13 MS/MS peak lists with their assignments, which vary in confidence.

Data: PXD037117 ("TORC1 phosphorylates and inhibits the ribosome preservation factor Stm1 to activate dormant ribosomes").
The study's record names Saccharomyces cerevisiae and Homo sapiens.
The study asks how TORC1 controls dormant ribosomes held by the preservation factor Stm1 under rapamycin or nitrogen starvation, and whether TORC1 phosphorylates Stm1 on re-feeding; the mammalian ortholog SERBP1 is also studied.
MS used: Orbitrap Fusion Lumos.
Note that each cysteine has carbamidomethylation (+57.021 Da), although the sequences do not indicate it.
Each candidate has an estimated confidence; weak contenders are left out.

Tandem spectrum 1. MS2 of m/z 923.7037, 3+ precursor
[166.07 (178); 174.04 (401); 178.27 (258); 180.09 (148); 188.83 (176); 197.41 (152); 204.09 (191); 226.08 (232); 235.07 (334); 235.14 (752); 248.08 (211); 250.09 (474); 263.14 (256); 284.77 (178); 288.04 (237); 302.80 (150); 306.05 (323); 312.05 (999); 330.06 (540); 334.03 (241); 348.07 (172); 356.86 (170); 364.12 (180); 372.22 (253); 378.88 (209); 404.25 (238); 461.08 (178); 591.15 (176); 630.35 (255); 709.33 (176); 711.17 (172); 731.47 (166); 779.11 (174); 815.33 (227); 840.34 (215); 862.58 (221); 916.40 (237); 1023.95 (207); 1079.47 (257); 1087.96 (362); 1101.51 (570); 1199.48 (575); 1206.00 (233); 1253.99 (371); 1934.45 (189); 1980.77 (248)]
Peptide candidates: not identified

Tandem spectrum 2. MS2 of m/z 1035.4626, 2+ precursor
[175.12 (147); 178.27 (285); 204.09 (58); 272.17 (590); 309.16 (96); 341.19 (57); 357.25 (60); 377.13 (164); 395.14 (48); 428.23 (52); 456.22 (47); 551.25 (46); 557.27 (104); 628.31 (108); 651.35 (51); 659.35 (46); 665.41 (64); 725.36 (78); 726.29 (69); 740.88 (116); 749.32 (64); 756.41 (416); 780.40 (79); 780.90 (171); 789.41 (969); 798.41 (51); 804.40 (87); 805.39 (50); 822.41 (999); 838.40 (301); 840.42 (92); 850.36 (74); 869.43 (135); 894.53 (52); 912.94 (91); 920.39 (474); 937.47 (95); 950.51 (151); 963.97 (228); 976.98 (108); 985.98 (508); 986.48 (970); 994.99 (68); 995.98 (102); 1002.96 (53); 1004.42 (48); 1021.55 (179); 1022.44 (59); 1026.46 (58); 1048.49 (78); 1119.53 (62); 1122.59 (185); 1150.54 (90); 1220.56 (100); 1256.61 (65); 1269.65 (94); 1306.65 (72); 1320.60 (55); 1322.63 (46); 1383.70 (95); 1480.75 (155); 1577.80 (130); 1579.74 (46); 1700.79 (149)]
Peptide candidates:
- FSCPPNFTAKPPASES[Phospho]PR (prob. 98%)
Mass error: +1.4 ppm
Order taken from the database: F1-C3, P4-F7, A13-S16
Peak annotations: 175.12 [y1]; 272.17 [y2]; 309.16 [int PPN]; 341.19 [y3-H3PO4]; 377.13 [b3-H2O]; 395.14 [b3]; 456.22 [int PPNF]; 557.27 [y5-H3PO4]; 628.31 [y6-H3PO4]; 659.35 [int PNFTAK]; 725.36 [y7-H3PO4]; 726.29 [y6]; 740.88 [y14-H3PO4++]; 789.41 [y15-H3PO4++]; 822.41 [y8-H3PO4]; 838.40 [y15++]; 850.36 [b7]; 869.43 [y16-H3PO4++]; 912.94 [y17-H3PO4++]; 920.39 [y8]; 950.51 [y9-H3PO4]; 986.48 [precursor-H3PO4++]; 1021.55 [y10-H3PO4]; 1022.44 [b9]; 1026.46 [precursor-H2O++]; 1048.49 [y9]; 1119.53 [y10]; 1122.59 [y11-H3PO4]; 1150.54 [b10]; 1220.56 [y11]; 1269.65 [y12-H3PO4]; 1383.70 [y13-H3PO4]; 1480.75 [y14-H3PO4]; 1577.80 [y15-H3PO4]; 1700.79 [b16-H3PO4]

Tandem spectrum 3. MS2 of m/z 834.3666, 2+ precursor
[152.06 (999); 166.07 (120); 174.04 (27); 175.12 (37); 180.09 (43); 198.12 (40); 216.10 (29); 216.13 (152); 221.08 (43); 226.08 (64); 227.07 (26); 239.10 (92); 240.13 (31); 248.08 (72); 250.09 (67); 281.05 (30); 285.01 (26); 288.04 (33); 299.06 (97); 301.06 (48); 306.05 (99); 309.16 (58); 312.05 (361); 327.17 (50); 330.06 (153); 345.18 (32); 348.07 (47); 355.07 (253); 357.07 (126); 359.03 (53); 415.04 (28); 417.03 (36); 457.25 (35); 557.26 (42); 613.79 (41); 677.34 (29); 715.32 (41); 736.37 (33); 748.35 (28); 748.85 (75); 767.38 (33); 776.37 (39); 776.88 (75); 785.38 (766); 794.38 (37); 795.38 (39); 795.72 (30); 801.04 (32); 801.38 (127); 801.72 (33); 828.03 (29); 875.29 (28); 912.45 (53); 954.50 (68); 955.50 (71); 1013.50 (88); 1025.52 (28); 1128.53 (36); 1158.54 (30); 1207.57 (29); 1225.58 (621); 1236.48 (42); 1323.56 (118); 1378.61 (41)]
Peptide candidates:
- [Acetyl]-SSKPDTGSEIS[Phospho]GPQR (prob. 60%)
- [Acetyl]-SSKPDTGS[Phospho]EISGPQR (prob. 40%)
Too few site-determining ions to place the modification firmly.
Peak annotations, taking the likeliest candidate: 175.12 [y1]; 327.17 [b3-H2O]; 345.18 [b3]; 457.25 [y4]; 557.26 [b5]; 677.34 [y13-H3PO4++]; 715.32 [b7]; 785.38 [precursor-H3PO4++]; 912.45 [y9-H3PO4]; 1013.50 [y10-H3PO4]; 1128.53 [y11-H3PO4]; 1225.58 [y12-H3PO4]; 1323.56 [y12]

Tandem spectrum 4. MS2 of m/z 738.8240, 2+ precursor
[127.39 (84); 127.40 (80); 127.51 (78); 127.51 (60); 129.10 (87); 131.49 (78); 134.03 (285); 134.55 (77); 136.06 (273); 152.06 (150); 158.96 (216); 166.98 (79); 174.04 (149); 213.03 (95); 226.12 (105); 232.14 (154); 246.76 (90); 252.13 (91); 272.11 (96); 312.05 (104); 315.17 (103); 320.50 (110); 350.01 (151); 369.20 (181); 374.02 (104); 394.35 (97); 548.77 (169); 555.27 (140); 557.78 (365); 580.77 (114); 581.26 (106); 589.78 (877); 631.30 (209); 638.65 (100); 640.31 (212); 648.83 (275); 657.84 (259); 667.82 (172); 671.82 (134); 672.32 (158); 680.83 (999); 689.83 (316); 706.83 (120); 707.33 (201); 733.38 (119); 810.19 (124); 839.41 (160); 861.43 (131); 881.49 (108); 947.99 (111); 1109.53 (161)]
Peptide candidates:
- VTS[Phospho]M[Oxidation]TQLNHHGR (prob. 95%)
Mass error: -0.4 ppm
Order taken from the database: V1-S3, M4-T5, L7-H9, G11-R12
Peak annotations: 232.14 [y2]; 369.20 [y3]; 555.27 [y9++]; 589.78 [y10-H3PO4++]; 689.83 [precursor-H3PO4++]; 706.83 [precursor-CH4SO++]; 707.33 [precursor-CH4SO++ 13C]; 733.38 [y6]; 861.43 [y7]; 1109.53 [y9]

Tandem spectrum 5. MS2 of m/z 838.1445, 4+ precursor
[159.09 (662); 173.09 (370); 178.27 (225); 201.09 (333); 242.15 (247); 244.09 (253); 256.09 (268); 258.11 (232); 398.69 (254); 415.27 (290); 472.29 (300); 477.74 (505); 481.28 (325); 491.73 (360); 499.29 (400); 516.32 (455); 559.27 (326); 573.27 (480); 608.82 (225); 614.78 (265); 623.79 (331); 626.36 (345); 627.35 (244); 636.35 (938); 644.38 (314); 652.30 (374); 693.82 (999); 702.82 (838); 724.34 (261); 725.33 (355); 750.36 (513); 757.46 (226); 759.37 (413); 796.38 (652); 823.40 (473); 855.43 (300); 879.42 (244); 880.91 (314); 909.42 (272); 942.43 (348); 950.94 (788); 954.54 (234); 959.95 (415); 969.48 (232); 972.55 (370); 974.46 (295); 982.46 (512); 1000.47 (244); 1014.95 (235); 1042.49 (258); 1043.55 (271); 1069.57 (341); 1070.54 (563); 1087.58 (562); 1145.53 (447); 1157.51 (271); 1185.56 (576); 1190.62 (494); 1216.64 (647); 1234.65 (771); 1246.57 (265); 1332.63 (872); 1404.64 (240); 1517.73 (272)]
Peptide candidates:
- KGDVVHCWYTGTLQDGTVFDTNIQTS[Phospho]AKK (prob. 95%)
Mass error: +0.1 ppm
Order taken from the database: K1-V5, D20-T21, I23-K29
Peak annotations: 159.09 [imm W]; 242.15 [int LQ]; 244.09 [int QD]; 398.69 [b7++]; 415.27 [y4-H3PO4]; 481.28 [b5-H2O]; 491.73 [b8++]; 499.29 [b5]; 516.32 [y5-H3PO4]; 573.27 [b9++]; 614.78 [b10-H2O++]; 623.79 [b10++]; 636.35 [b6]; 644.38 [y6-H3PO4]; 652.30 [b11++]; 693.82 [b12-H2O++]; 702.82 [b12++]; 724.34 [y6-H2O]; 725.33 [y6-NH3]; 750.36 [b13-H2O++]; 757.46 [y7-H3PO4]; 759.37 [b13++]; 796.38 [b7]; 823.40 [b14++]; 855.43 [y7]; 880.91 [b15++]; 909.42 [b16++]; 950.94 [b17-H2O++]; 959.95 [b17++]; 969.48 [y8]; 972.55 [y9-H3PO4]; 982.46 [b8]; 1000.47 [b18-H2O++]; 1087.58 [y10-H3PO4]; 1145.53 [b9]; 1185.56 [y10]; 1234.65 [y11-H3PO4]; 1246.57 [b10]; 1332.63 [y11]; 1404.64 [b12]; 1517.73 [b13]

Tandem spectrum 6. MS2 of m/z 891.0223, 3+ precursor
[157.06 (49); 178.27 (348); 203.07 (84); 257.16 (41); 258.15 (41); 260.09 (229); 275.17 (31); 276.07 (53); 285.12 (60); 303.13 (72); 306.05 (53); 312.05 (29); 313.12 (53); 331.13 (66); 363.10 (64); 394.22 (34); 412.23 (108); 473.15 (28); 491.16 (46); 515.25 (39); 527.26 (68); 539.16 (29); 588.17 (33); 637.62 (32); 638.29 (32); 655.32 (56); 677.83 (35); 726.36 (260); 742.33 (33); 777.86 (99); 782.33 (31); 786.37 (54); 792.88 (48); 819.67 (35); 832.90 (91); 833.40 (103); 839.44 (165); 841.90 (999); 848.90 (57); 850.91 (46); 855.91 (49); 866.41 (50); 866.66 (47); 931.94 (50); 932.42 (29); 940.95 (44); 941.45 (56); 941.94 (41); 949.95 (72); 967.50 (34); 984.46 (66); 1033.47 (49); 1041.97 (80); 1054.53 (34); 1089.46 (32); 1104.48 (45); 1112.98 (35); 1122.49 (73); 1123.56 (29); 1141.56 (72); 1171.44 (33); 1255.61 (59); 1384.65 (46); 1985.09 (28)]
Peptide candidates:
- SDGACDS[Phospho]PSSDKENSSQIAQDHQK (prob. 60%)
- SDGACDSPSS[Phospho]DKENSSQIAQDHQK (prob. 35%)
- SDGACDSPS[Phospho]SDKENSSQIAQDHQK (prob. 5%)
Too few site-determining ions to place the modification firmly.
Peak annotations, taking the likeliest candidate: 203.07 [b2]; 257.16 [y2-H2O]; 258.15 [y2-NH3]; 260.09 [b3]; 275.17 [y2]; 276.07 [int CD]; 303.13 [a4]; 313.12 [b4-H2O]; 331.13 [b4]; 394.22 [y3-H2O]; 412.23 [y3]; 473.15 [b5-H2O]; 491.16 [b5]; 515.25 [int PSSDK]; 527.26 [y4]; 588.17 [b6-H2O]; 638.29 [y5-NH3]; 655.32 [y5]; 726.36 [y6]; 839.44 [y7]; 848.90 [y15-H2O++]; 940.95 [y17-H2O++]; 941.45 [y17-H2O++ 13C]; 941.94 [y17-H2O++ 13C2]; 949.95 [y17++]; 967.50 [y8]; 984.46 [y18-H3PO4++]; 1041.97 [y19-H3PO4++]; 1054.53 [y9]; 1123.56 [y10-H2O]; 1141.56 [y10]; 1255.61 [y11]; 1384.65 [y12]

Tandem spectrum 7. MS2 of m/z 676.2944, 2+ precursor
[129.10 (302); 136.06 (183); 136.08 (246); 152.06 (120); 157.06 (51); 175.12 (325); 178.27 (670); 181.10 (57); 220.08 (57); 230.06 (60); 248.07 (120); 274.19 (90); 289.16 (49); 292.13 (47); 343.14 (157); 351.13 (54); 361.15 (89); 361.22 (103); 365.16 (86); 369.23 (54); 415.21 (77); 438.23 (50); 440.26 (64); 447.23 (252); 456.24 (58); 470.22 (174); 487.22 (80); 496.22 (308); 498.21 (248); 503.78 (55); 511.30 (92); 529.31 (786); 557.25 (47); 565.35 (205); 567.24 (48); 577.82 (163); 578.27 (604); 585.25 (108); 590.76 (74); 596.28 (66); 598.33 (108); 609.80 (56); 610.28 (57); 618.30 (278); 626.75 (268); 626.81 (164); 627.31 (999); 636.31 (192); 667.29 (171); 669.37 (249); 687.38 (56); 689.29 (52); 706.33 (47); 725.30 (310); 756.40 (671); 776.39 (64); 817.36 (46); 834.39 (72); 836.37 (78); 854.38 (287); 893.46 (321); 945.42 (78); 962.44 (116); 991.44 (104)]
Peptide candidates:
- CSLHSAS[Phospho]PASVR (prob. 99%)
Mass error: -0.7 ppm
Order taken from the database: A6-S7, P8-A9
Peak annotations: 175.12 [y1]; 220.08 [a2]; 230.06 [b2-H2O]; 248.07 [b2]; 274.19 [y2]; 343.14 [b3-H2O]; 361.15 [b3]; 361.22 [y3]; 447.23 [y9-H3PO4++]; 470.22 [a4]; 487.22 [y9-H2O++]; 496.22 [y9++]; 498.21 [b4]; 503.78 [y10-H3PO4++]; 511.30 [y5-H2O]; 529.31 [y5]; 557.25 [a5]; 567.24 [b5-H2O]; 585.25 [b5]; 596.28 [y11++]; 598.33 [y6-H3PO4]; 627.31 [precursor-H3PO4++]; 667.29 [precursor-H2O++]; 669.37 [y7-H3PO4]; 725.30 [b7-H3PO4]; 756.40 [y8-H3PO4]; 836.37 [y8-H2O]; 854.38 [y8]; 893.46 [y9-H3PO4]; 991.44 [y9]

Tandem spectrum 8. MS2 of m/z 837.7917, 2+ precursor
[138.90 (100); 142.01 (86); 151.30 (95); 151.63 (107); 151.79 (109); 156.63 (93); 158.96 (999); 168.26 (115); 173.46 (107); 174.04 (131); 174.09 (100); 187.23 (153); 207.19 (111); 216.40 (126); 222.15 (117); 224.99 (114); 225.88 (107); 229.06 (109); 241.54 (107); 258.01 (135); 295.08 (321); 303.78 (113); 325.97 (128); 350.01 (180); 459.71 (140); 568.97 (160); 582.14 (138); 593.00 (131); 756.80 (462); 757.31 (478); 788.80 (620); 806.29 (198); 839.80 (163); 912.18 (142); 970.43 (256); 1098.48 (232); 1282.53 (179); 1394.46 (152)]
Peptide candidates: no reliable match

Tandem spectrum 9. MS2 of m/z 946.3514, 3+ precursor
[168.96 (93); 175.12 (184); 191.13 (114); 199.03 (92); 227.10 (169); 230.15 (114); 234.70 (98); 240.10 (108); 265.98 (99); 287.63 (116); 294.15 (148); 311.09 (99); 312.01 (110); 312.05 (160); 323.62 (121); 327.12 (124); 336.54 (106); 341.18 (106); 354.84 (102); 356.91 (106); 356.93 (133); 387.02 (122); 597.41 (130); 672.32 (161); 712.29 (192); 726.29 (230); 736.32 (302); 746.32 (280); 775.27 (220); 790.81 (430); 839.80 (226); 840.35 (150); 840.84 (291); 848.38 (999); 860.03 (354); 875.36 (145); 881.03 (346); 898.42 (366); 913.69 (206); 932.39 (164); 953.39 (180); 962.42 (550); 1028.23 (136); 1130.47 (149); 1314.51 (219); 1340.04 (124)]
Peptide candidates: no confident match

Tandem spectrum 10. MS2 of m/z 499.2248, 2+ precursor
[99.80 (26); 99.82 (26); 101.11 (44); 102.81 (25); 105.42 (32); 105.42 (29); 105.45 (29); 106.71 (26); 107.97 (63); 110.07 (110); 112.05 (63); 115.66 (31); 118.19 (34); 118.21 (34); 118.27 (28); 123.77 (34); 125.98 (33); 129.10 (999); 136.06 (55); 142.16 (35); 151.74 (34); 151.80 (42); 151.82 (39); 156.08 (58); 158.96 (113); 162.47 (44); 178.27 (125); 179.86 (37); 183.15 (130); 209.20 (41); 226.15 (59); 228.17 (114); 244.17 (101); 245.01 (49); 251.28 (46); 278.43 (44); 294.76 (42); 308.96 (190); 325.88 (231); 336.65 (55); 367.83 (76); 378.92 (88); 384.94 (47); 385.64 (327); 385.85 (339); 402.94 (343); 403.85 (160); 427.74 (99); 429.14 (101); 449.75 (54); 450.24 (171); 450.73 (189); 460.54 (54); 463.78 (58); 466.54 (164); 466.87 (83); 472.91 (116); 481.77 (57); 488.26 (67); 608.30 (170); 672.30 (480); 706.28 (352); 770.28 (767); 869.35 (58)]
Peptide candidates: unassigned

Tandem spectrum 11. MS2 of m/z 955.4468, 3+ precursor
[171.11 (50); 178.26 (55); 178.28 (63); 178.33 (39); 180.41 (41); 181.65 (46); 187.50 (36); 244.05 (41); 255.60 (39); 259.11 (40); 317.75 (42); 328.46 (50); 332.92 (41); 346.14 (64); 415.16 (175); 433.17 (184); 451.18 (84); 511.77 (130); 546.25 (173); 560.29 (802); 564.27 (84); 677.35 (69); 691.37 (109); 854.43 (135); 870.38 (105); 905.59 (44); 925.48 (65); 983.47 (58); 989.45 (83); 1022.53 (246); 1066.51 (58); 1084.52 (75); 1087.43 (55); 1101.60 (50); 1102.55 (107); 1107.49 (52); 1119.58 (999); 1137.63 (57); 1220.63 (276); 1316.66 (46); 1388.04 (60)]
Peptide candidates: none found

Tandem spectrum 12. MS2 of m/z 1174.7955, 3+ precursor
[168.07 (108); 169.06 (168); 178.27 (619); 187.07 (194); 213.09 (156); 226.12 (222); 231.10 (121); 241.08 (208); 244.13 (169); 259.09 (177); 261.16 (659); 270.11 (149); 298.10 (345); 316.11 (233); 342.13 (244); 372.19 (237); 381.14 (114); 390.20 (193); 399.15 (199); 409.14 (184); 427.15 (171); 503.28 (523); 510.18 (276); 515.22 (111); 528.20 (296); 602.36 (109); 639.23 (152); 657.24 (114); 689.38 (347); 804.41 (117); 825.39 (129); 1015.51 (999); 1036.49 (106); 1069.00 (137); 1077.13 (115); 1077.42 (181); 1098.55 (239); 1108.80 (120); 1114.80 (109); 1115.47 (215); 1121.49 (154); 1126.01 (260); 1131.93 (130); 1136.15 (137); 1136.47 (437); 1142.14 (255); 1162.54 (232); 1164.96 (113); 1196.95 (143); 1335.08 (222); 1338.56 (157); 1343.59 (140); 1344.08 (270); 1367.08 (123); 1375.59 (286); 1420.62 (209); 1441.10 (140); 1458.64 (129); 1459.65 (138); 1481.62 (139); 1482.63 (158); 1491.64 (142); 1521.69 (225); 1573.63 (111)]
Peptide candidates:
- EGEETEGS[Phospho]EEDDKENDKTEEM[Oxidation]PNDSVLENK (prob. 95%)
- EGEET[Phospho]EGSEEDDKENDKTEEM[Oxidation]PNDSVLENK (prob. 5%)
Too few site-determining ions to place the modification firmly.
Mass error: -0.7 ppm
Order taken from the database: E1-G2, E4-D11, D12-D16, P22-N23, N29-K30
Peak annotations, taking the likeliest candidate: 169.06 [b2-H2O]; 187.07 [b2]; 213.09 [int ET-H2O]; 231.10 [int ET]; 241.08 [int EE-H2O]; 244.13 [y2-NH3]; 259.09 [int EE]; 261.16 [y2]; 298.10 [b3-H2O]; 316.11 [b3]; 372.19 [y3-H2O]; 390.20 [y3]; 427.15 [b4-H2O]; 503.28 [y4]; 528.20 [b5-H2O]; 602.36 [y5]; 657.24 [b6-H2O]; 689.38 [y6]; 804.41 [y7]; 825.39 [y14++]; 1015.51 [y9]; 1098.55 [y10-CH4SO]; 1126.01 [y19++]; 1131.93 [b20-H3PO4++]; 1142.14 [precursor-H3PO4+++]; 1162.54 [y10]; 1375.59 [y24-H3PO4++]; 1420.62 [y12]; 1521.69 [y13]

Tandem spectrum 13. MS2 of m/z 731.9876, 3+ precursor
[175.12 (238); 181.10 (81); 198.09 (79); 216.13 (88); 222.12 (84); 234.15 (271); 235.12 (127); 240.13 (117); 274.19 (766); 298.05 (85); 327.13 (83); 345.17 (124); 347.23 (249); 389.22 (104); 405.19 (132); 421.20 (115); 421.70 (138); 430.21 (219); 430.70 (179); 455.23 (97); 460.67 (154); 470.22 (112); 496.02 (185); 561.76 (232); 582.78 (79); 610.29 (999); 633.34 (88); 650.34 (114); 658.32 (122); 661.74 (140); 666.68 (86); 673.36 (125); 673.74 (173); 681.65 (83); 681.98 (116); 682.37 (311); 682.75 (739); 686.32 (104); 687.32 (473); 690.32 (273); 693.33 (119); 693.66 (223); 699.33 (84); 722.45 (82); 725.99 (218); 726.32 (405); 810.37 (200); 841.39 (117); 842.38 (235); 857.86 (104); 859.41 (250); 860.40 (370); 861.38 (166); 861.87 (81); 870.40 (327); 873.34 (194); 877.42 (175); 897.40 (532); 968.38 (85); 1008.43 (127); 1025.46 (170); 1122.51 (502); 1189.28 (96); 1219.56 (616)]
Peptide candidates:
- QS[Phospho]EKPHSTPPQSCTSDLSK (prob. 60%)
- QSEKPHS[Phospho]TPPQSCTSDLSK (prob. 25%)
- QSEKPHST[Phospho]PPQSCTSDLSK (prob. 10%)
Too few site-determining ions to place the modification firmly.
Peak annotations, taking the likeliest candidate: 198.09 [b2-H3PO4]; 216.13 [y2-H2O]; 234.15 [y2]; 235.12 [int PH]; 327.13 [b3-H3PO4]; 345.17 [b6-H3PO4++]; 347.23 [y3]; 455.23 [b4-H3PO4]; 561.76 [y10++]; 610.29 [y11++]; 650.34 [y6]; 699.33 [precursor-H3PO4+++]; 725.99 [precursor-H2O+++]; 726.32 [precursor-NH3+++]; 810.37 [y7]; 877.42 [b8-H3PO4]; 897.40 [y8]; 1008.43 [y9-NH3]; 1025.46 [y9]; 1122.51 [y10]; 1219.56 [y11]